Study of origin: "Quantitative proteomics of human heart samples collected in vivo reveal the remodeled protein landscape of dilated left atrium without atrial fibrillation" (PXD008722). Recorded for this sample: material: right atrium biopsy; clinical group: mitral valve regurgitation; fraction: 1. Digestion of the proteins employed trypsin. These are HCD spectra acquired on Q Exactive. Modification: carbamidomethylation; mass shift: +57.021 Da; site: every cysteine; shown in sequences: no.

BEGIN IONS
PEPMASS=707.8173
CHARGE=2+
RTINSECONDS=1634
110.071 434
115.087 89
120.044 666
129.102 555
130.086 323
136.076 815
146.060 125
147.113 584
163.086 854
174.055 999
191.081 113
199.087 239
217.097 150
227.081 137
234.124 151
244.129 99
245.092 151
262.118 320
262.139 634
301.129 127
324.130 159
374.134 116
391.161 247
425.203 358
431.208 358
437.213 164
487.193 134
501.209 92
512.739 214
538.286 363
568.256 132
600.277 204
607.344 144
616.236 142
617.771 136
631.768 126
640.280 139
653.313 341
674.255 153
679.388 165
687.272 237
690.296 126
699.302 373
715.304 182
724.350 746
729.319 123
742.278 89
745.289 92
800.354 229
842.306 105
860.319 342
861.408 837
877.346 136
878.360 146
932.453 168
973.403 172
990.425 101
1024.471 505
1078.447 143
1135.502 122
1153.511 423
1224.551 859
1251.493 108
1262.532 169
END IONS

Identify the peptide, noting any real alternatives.
W(+3.99)AEYHADIYDK
Confidence in the match: 90%

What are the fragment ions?
- y1, 147.113
- y2, 262.139
- y3, 425.203
- y4, 538.286
- y5, 653.313
- y6, 724.350
- y7, 861.408
- y7(2+), 431.208
- y8, 1024.471
- y8(2+), 512.739
- y10, 1224.551
- b2, 262.118
- b3, 391.161
- b7, 877.346
- b8, 990.425
- y1-H2O, 129.102
- y1-NH3, 130.086
- y2-H2O, 244.129
- a1, 163.086
- a2, 234.124
- precursor-NH3(2+), 699.302
- internal YH, 301.129
- internal HAD, 324.130
- internal HADI, 437.213
- internal YHAD, 487.193
- internal AEYH, 501.209
- imm(H), 110.071
- imm(Y), 136.076